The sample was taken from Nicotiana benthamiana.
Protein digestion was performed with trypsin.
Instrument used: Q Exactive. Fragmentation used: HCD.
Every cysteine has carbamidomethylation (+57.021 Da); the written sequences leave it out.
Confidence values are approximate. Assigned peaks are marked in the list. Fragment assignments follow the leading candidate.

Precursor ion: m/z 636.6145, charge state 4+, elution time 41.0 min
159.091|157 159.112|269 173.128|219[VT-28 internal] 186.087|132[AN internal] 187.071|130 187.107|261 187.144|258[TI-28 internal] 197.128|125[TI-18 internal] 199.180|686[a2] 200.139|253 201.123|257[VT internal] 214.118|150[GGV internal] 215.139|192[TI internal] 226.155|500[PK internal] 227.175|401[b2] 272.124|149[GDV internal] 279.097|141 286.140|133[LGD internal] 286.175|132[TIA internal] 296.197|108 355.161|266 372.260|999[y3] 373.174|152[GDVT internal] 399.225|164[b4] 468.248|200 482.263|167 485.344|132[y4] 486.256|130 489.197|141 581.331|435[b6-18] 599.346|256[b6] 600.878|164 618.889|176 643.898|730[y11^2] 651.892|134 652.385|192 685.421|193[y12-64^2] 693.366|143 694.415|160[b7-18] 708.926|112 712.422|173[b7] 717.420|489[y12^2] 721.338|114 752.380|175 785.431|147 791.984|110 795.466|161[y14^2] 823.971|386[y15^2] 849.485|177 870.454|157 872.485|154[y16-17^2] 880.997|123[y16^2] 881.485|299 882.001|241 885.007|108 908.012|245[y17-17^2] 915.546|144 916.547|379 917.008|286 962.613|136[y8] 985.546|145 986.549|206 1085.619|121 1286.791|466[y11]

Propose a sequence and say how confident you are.
- LLGDVTIANGGVM[Oxidation]PNIHNLLLPKK	0.99

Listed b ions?
b2, b4, b6 and b7.

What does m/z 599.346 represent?
The ion observed at m/z 599.346 is b6. It represents the first 6 residues (LLGDVT), charge 1+.

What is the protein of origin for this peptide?
Histone H2A (LOC104249036, A0A1U7YHX2, Nicotiana sylvestris), residues 98 to 121 (other genes whose proteins hold it: 2).